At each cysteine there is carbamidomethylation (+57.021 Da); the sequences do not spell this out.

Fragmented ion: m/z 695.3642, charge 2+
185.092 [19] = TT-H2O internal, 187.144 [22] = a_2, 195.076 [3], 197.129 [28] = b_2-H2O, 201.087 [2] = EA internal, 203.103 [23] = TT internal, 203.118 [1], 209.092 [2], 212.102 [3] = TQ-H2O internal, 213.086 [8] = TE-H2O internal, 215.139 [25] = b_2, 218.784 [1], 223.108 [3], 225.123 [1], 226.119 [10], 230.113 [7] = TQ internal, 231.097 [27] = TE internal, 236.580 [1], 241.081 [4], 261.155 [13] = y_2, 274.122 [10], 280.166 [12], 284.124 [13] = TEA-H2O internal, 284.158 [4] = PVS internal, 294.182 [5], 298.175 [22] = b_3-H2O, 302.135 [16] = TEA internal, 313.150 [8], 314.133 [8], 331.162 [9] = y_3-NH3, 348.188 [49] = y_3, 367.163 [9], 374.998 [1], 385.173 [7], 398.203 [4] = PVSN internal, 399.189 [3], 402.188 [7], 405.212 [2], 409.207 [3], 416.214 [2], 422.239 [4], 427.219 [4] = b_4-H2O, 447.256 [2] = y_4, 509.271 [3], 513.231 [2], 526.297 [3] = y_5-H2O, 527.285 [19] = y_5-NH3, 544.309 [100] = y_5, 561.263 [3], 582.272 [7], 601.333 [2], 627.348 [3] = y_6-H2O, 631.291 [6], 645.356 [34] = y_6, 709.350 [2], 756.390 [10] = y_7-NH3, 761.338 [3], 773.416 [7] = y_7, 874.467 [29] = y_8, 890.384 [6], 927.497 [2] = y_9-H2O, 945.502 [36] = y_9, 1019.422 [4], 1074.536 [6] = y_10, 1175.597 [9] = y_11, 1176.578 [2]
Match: LTTEATQTPVSNK - 99%
Formula: C58H100N16O23
Precursor error: -0.6 ppm
Bonds covered: 10 of 12
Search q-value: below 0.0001
From protein: Nucleolar and spindle-associated protein 1 (NUSAP1, Q9BXS6)
Organism: Homo sapiens
Measured neutral mass: 1388.714 Da

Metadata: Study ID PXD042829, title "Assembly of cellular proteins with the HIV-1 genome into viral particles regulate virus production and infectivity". Sampled organism(s): Homo sapiens. Recorded for this sample: strain: SupT1; material: whole-cell lysate; dataset: whole-cell proteome. Proteolytic enzyme: trypsin. Which instrument? Q Exactive. The software merged each recognised isotope cluster into one peak at charge 1.